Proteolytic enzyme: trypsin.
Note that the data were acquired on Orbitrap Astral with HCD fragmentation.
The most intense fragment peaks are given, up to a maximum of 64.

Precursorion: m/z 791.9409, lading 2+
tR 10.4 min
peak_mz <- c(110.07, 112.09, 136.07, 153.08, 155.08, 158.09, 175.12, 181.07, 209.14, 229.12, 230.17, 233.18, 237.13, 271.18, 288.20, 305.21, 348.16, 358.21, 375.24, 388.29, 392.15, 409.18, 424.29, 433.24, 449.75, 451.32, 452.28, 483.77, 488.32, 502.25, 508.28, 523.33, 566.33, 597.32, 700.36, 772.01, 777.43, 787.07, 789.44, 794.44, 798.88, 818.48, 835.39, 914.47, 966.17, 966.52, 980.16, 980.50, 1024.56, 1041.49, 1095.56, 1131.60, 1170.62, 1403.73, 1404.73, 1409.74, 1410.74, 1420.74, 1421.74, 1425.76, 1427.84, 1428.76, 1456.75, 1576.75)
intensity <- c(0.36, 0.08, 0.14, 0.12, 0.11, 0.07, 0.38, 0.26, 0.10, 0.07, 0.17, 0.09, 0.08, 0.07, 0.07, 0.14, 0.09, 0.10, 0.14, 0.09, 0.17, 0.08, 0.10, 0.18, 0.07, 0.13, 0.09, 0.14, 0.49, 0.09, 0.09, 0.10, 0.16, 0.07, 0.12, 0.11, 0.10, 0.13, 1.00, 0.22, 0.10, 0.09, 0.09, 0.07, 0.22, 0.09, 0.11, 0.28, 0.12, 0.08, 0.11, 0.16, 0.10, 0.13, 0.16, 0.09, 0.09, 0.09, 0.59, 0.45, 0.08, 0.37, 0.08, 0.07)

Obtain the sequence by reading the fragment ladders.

The neutral mass calculated from the precursor m/z 791.9409 and charge 2+ is 1581.867 Da.

y series from the C-terminal end, starting value H2O + H+ (19.018):
y1 175.12: +156.10 = R
y2 288.20: +113.08 = L/I
y3 375.24: +87.04 = S
y4 488.32: +113.08 = L/I
y(n) 789.44: +301.12 = a mass that would fit D + W
y(n) 1131.60: +342.16 = a gap that this step does not resolve
What remains between the final y ion and the whole peptide (MH+)? 451.27 = F with the terminal +304.21

From the N-terminus, the b series, with one proton (1.007) as its origin:
b1 452.28: +451.27 = F with the terminal +304.21
b2 566.33: +114.05 = N
b4 794.44: +228.11 = a mass that would fit D + L/I, or E + V, or M + P
b6 966.52: +172.08 = a mass that would fit A + T
b7 1095.56: +129.04 = E

Reading, N- to C-terminus: [TMTpro]-FN<gap 228.11><gap 172.08>ELSLR (unresolved stretches are given as masses). L stands for leucine or isoleucine, which have the same mass.

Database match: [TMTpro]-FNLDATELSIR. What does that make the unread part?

The gap of 228.11 is LD, calculated 228.111.
The gap of 172.08 is AT, calculated 172.085.
Calculated mass 1581.869 Da; observed 1581.867 Da.

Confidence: 99%
Fragment assignments:
  175.12 y1
  288.20 y2
  375.24 y3
  488.32 y4
  789.44 y7
  1131.60 y10
  452.28 b1
  566.33 b2
  794.44 b4
  966.52 b6
  1095.56 b7
  158.09 y1-NH3
  271.18 y2-NH3
  358.21 y3-NH3
  424.29 a1
  112.09 imm(R-NH3)
  305.21 whole tag